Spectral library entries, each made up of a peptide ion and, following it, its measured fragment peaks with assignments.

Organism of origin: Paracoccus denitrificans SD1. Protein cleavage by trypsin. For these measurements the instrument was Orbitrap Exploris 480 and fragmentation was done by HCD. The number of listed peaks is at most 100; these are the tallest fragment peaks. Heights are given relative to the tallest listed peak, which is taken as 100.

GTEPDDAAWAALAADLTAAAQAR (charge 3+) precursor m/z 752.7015
1) 157.13, 3 <int AL-CO>
2) 159.08, 10 <b2+>
3) 159.09, 14 <imm. W>
4) 173.09, 2 <int TA>
5) 175.12, 13 <y1+>
6) 185.13, 8 <int AL>
7) 197.13, 3
8) 200.10, 2 <int AQ>
9) 201.12, 5
10) 213.09, 2 <int PD>
11) 242.11, 3
12) 246.16, 9 <y2+>
13) 250.12, 8
14) 256.16, 7 <int AAL>
15) 258.11, 13 <int DAA>
16) 270.11, 29 <b3-H2O+>
17) 288.12, 8 <b3+>
18) 312.16, 5
19) 327.20, 5 <int AALA>
20) 328.11, 11 <int PDD>
21) 329.16, 7 <int AAW>
22) 357.19, 2 <y3-NH3+>
23) 371.19, 9 <int LAAD>
24) 374.21, 18 <y3+>
25) 383.19, 4
26) 399.15, 8 <int PDDA>
27) 399.67, 2
28) 400.20, 4 <int AAWA>
29) 439.15, 4
30) 440.29, 6
31) 442.24, 6
32) 445.25, 41 <y4+>
33) 454.23, 5
34) 456.22, 4
35) 470.19, 11 <int PDDAA>
36) 471.24, 3
37) 491.74, 4
38) 498.71, 3
39) 507.71, 11
40) 510.18, 4
41) 513.27, 8
42) 516.29, 65 <y5+>
43) 525.27, 3
44) 543.22, 8
45) 543.73, 4
46) 581.22, 4
47) 584.32, 4
48) 587.33, 81 <y6+>
49) 599.77, 7
50) 628.27, 4
51) 635.29, 4
52) 638.25, 3
53) 656.27, 12 <int PDDAAW>
54) 668.25, 3 <b7-H2O+>
55) 670.36, 3 <y7-H2O+>
56) 686.26, 7 <b7+>
57) 688.37, 100 <y7+>
58) 691.83, 3
59) 699.34, 6
60) 709.29, 3
61) 709.40, 2
62) 727.30, 12
63) 739.29, 10 <b8-H2O+>
64) 757.30, 11 <b8+>
65) 770.36, 3
66) 789.41, 4
67) 798.34, 18
68) 801.46, 31 <y8+>
69) 821.41, 3
70) 856.35, 2
71) 898.47, 5 <y9-H2O+>
72) 911.42, 13
73) 916.48, 48 <y9+>
74) 925.37, 6 <b9-H2O+>
75) 927.38, 4
76) 943.37, 10 <b9+>
77) 969.50, 5 <y10-H2O+>
78) 982.46, 10
79) 984.49, 4
80) 987.52, 54 <y10+>
81) 996.40, 5 <b10-H2O+>
82) 1014.41, 12 <b10+>
83) 1040.56, 6
84) 1041.55, 3
85) 1053.50, 3
86) 1058.56, 35 <y11+>
87) 1067.44, 14 <b11-H2O+>
88) 1085.45, 26 <b11+>
89) 1111.50, 2
90) 1168.53, 7
91) 1171.64, 13 <y12+>
92) 1180.54, 6 <b12-H2O+>
93) 1198.55, 8
94) 1242.68, 9 <y13+>
95) 1251.56, 4 <b13-H2O+>
96) 1269.58, 5 <b13+>
97) 1313.71, 4 <y14+>
98) 1455.62, 9 <b15+>
99) 1456.66, 6
100) 1499.79, 3 <y15+>
Confidence: 0.99

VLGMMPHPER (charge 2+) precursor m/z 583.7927
1) 84.08, 21
2) 86.10, 100 <imm. L/I>
3) 90.83, 4
4) 97.37, 29
5) 102.06, 8 <imm. E>
6) 104.05, 8 <imm. M>
7) 110.07, 31 <imm. H>
8) 115.40, 4
9) 120.08, 10
10) 129.10, 17
11) 130.09, 7
12) 136.08, 9
13) 138.62, 4
14) 143.08, 4
15) 143.12, 10 <int LG-CO>
16) 154.12, 4
17) 157.13, 19
18) 168.63, 4
19) 171.11, 9 <int LG>
20) 173.09, 6
21) 173.13, 5
22) 175.12, 23 <y1+>
23) 185.13, 21
24) 185.16, 52 <a2+>
25) 187.07, 5
26) 187.11, 4
27) 199.18, 4
28) 201.09, 16
29) 213.09, 5
30) 213.16, 9 <b2+>
31) 214.12, 4
32) 219.11, 4
33) 227.12, 41
34) 230.08, 5
35) 233.13, 4
36) 236.19, 4
37) 243.11, 7
38) 251.15, 4
39) 254.11, 9
40) 270.18, 8 <b3+>
41) 272.12, 51
42) 272.17, 8
43) 274.19, 5
44) 326.17, 7
45) 339.20, 6
46) 340.19, 6
47) 343.16, 5
48) 356.19, 7
49) 367.20, 7
50) 388.68, 5
51) 401.21, 22 <b4+>
52) 412.74, 4
53) 454.02, 4
54) 468.25, 6
55) 486.26, 4
56) 522.80, 4
57) 534.26, 7 <y9++>
58) 538.28, 5 <y4+>
59) 540.29, 5
60) 551.25, 7
61) 622.29, 6
62) 635.33, 47 <y5+>
63) 638.36, 5
64) 640.31, 18
65) 693.34, 6
66) 698.32, 5
67) 711.34, 30
68) 766.36, 19 <b7+>
69) 767.38, 5
70) 782.37, 20
71) 824.48, 5
72) 953.40, 6
73) 954.42, 41 <y8+>
Confidence: 0.99

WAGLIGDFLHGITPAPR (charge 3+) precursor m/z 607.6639
1) 130.06, 23
2) 138.21, 11
3) 159.09, 100 <imm. W>
4) 159.27, 12
5) 170.06, 53
6) 175.12, 15 <y1+>
7) 199.54, 11
8) 230.13, 26 <a2+>
9) 239.10, 16
10) 258.12, 23 <b2+>
11) 272.17, 14 <y2+>
12) 290.69, 13
13) 311.67, 13
14) 315.15, 13 <b3+>
15) 326.07, 13
16) 331.38, 14
17) 340.38, 13
18) 362.62, 14
19) 383.30, 15
20) 396.32, 16
21) 424.74, 52 <y8++>
22) 440.26, 20 <y4+>
23) 541.31, 21 <b5+>
24) 546.29, 13
25) 640.84, 26 <b12++>
26) 697.38, 27 <y13++>
27) 711.41, 65 <y7+>
28) 782.43, 31 <y15++>
29) 817.96, 17 <y16++>
30) 848.48, 63 <y8+>
31) 1113.80, 15
32) 1186.00, 17
33) 1709.75, 18
Confidence: 0.99

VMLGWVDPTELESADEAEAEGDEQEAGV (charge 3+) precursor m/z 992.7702
1) 231.12, 49 <b2+>
2) 240.10, 25 <int AEG-H2O>
3) 241.08, 14
4) 243.13, 16
5) 244.11, 8
6) 245.08, 57
7) 246.14, 27 <y3+>
8) 258.11, 53 <int AEG>
9) 272.12, 7 <int AEA>
10) 274.10, 30 <int SAD>
11) 284.09, 7 <int EGD-H2O>
12) 295.13, 8
13) 302.10, 12 <int EGD>
14) 312.12, 22
15) 312.15, 15 <int VDP>
16) 316.11, 33 <int ADE>
17) 329.15, 31 <int QEA>
18) 343.18, 17 <int GWV>
19) 344.20, 20 <b3+>
20) 357.19, 7
21) 369.14, 28 <int EQE-H2O>
22) 373.13, 25 <int DEQ>
23) 375.19, 8 <y4+>
24) 387.15, 18 <int EQE>
25) 401.22, 19 <b4+>
26) 403.15, 26 <int ESAD>
27) 412.14, 12
28) 413.13, 14
29) 430.16, 14 <int GDEQ>
30) 431.14, 8 <int EGDE>
31) 440.18, 7
32) 441.23, 7 <int PTEL>
33) 443.18, 12 <int DPTE>
34) 456.26, 21 <int LGWV>
35) 458.20, 17
36) 484.17, 23
37) 485.24, 8 <y5-H2O+>
38) 488.23, 15 <int MLGW>
39) 502.18, 29 <int DEQE>
40) 503.25, 15 <y5+>
41) 541.19, 16
42) 542.18, 8
43) 555.33, 16
44) 555.77, 8
45) 556.26, 16
46) 559.20, 38
47) 559.30, 38 <a5+>
48) 570.28, 31 <int PTELE>
49) 571.28, 36
50) 573.29, 19
51) 585.22, 21
52) 587.30, 71 <b5+>
53) 603.23, 15
54) 612.22, 16
55) 613.21, 18
56) 630.23, 48
57) 631.23, 14
58) 657.31, 8 <int PTELES>
59) 658.37, 21 <a6+>
60) 670.23, 18
61) 685.30, 33
62) 686.37, 80 <b6+>
63) 688.24, 19
64) 729.33, 14
65) 741.27, 20
66) 742.26, 15
67) 756.37, 15
68) 759.28, 49
69) 801.40, 100 <b7+>
70) 804.33, 19 <y8+>
71) 812.31, 8
72) 825.36, 16
73) 830.31, 29
74) 843.37, 43
75) 870.31, 8
76) 888.32, 16
77) 898.44, 19 <b8+>
78) 933.38, 18 <y9+>
79) 958.39, 27
80) 959.36, 29
81) 972.41, 24
82) 999.49, 16 <b9+>
83) 1004.42, 27 <y10+>
84) 1028.47, 8
85) 1029.46, 17
86) 1030.43, 7
87) 1043.46, 18
88) 1087.43, 30
89) 1110.53, 17 <b10-H2O+>
90) 1128.54, 89 <b10+>
91) 1158.49, 15
92) 1165.49, 14
93) 1172.50, 15
94) 1215.51, 8
95) 1241.63, 35 <b11+>
96) 1243.58, 15
97) 1370.67, 39 <b12+>
98) 1372.62, 7
99) 1528.75, 19 <b14+>
100) 1643.75, 8 <b15+>
Confidence: 0.99